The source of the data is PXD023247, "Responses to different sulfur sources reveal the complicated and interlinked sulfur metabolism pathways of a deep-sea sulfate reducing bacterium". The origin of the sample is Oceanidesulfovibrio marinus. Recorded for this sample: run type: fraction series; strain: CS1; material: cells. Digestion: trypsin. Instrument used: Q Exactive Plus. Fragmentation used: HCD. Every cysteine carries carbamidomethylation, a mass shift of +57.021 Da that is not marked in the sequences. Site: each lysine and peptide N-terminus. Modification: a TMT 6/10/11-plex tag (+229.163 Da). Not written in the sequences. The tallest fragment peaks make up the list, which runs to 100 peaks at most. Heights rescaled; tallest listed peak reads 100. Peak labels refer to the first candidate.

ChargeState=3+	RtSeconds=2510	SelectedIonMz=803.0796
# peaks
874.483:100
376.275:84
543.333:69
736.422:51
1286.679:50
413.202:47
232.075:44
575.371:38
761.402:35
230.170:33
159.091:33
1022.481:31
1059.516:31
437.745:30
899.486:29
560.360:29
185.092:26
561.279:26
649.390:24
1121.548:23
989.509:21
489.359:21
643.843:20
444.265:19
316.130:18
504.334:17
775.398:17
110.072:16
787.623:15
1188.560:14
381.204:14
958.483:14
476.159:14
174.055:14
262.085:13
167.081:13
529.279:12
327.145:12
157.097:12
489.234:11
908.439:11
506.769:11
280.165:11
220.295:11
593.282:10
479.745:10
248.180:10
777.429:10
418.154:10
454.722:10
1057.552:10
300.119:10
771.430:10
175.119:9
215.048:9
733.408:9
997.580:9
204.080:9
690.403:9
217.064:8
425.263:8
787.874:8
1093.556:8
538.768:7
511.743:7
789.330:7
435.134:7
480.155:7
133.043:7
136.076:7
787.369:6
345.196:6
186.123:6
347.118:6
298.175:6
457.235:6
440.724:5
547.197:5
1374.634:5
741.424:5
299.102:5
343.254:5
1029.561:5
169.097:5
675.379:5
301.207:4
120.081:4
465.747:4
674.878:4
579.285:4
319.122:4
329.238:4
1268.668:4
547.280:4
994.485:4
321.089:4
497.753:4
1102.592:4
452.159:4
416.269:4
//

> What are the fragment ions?
imm. W 159.09, tag ion 230.17, internal-PSI-H2O 280.17, internal-PSI 298.18, internal-DPS 300.12, b1 345.20, y1 376.28, internal-PSID 413.20, a2 416.27, y6++ 437.75, b2 444.27, internal-W(diox)M(ox)N 480.16, y2 504.33, b3 543.33, y3 575.37, y10++ 643.84, y4 690.40, a4 733.41, b4 761.40, y5 777.43, y6 874.48, b5 908.44, b6-CH4SO 958.48, y7 989.51, a6 994.49, b6 1022.48, b7-CH4SO 1057.55, a7 1093.56, y8 1102.59, b7 1121.55, y10-H2O 1268.67, y10 1286.68

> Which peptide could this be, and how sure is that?
DVVW(diox)M(ox)NVPSIDPSDAQK
Estimated confidence: highly likely
Other contenders: none in contention

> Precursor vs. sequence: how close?
Calculated m/z 803.0787 implies an error of +1.1 ppm.

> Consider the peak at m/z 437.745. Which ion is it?
Ion y6++ is the peak at m/z 437.745: the last 6 residues (PSDAQK), charge 2+.